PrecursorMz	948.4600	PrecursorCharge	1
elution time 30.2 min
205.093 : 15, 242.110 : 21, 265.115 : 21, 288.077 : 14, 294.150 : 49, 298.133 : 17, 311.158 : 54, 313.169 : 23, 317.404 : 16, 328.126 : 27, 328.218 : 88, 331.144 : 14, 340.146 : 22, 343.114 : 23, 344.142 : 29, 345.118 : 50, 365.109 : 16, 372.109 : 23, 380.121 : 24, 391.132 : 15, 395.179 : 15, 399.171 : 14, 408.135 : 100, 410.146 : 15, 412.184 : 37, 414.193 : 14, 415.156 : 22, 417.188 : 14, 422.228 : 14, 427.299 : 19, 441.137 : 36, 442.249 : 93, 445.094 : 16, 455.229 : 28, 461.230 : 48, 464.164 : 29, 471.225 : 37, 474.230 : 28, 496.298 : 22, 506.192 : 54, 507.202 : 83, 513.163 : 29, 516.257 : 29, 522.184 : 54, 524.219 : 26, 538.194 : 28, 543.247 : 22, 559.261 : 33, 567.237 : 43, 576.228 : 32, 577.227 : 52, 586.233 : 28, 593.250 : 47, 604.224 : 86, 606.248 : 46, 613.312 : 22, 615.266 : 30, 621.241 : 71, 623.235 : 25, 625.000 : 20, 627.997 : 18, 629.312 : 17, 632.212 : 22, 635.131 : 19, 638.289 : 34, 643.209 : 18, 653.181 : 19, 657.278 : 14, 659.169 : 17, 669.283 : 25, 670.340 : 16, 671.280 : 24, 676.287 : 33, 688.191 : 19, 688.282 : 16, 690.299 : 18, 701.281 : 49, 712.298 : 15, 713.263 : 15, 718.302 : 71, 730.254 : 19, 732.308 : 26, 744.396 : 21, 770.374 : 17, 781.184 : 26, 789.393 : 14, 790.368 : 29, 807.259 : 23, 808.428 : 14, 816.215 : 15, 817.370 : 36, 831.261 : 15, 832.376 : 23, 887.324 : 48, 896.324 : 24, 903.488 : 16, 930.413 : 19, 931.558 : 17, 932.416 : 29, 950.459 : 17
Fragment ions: {"y3": 328.218, "y4": 442.249, "b3": 408.135, "b4": 507.202, "b5": 621.241, "b6": 718.302, "b7": 817.370, "b5-NH3": 604.224, "b6-NH3": 701.281, "a2": 265.115, "a5": 593.250, "a6": 690.299, "EDV internal": 344.142}
Interpretation: YEDVNPVL
Confidence: very strong
Elemental formula: C43H65N9O15
Monoisotopic mass: 947.4600 Da
From protein: Multiple inositol polyphosphate phosphatase 1 (MINPP1, Q9UNW1)
Position in protein: 53-60
Measured neutral mass: 947.453 Da
Order not shown by the fragments: Y1-D3

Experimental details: The biological material was derived from Homo sapiens. Sample conditions: material: pleural effusion cells; clinical group: epithelioid malignant pleural mesothelioma; extract: HLA class I peptides (W6/32 immunoprecipitation). The analysis was done without digesting the sample with a protease. Data acquired on Bruker Daltonics timsTOF series.